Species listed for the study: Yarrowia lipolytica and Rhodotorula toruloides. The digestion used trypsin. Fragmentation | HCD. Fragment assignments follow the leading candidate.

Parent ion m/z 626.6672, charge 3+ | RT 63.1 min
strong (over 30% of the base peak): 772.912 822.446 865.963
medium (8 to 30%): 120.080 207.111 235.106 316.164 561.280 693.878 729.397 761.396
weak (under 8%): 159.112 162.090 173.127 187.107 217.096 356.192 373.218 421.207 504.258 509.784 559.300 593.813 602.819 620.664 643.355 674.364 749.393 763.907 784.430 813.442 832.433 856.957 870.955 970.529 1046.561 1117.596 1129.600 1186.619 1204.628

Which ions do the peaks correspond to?
y3+ at 373.218, y4+ at 504.258, y5+ at 561.280, y6+ at 674.364, y7+ at 761.396, y8+ at 832.433, y11+ at 1129.600, y12++ at 643.355, y13++ at 693.878, y14++ at 729.397, y15++ at 772.912, y16++ at 822.446, y17++ at 865.963, b2+ at 235.106, b4+ at 421.207, b7+ at 749.393, b10+ at 1046.561, b11+ at 1117.596, b11++ at 559.300, b12+ at 1204.628, b12++ at 602.819, y3-NH3+ at 356.192, y15-H2O++ at 763.907, y16-H2O++ at 813.442, y17-H2O++ at 856.957, b2-H2O+ at 217.096, b3-H2O+ at 316.164, b12-H2O+ at 1186.619, b12-H2O++ at 593.813, a2+ at 207.111, parent-H2O+++ at 620.664, int SV-CO at 159.112, int SV at 187.107, imm. F at 120.080

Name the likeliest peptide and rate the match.
FSVSATRPSLASIGMPTR
Match probability: 0.99